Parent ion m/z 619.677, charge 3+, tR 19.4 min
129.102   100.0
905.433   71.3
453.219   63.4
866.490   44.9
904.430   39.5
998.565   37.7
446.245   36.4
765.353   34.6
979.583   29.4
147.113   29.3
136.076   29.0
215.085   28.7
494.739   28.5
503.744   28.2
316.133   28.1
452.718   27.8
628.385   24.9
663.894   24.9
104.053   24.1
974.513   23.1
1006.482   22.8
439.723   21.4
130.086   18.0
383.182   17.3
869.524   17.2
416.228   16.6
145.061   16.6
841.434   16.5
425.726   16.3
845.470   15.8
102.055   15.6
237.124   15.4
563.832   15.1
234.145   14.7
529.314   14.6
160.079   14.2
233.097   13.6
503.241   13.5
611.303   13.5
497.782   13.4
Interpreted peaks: y1 +K 147.113 | y2 +S 234.145 | y8 979.583 | y11^2 +PHI 663.894 | b2 +SG 145.061 | b7 765.353 | b7^2 383.182 | b8^2 +I 439.723 | y1-18 129.102 | y1-17 130.086 | imm. E 102.055 | imm. Y 136.076
Assignment: SGEEKPHIIYKLDISK
Assignment confidence: fairly confident, 90%
Mods: none | Elemental formula: C84H137N21O26 | Share of listed intensity explained: 33% | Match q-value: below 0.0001 | From protein: Shedu protein SduA C-terminal domain-containing protein (MMP0754, Q6LZ75) | Protein's organism: Methanococcus maripaludis

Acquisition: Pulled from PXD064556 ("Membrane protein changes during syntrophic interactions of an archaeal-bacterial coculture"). Organisms in this study: Nitratidesulfovibrio vulgaris str. Hildenborough and Methanococcus maripaludis S2. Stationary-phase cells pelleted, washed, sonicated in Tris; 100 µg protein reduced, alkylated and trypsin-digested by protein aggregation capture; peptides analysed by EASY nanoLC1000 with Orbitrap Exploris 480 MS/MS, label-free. Recorded for this sample: treatment: monoculture; material: whole cells; medium: CCMA medium, anaerobic, 37 °C; time: stationary phase. Protein digestion was performed with trypsin. These are HCD spectra acquired on Orbitrap Exploris 480.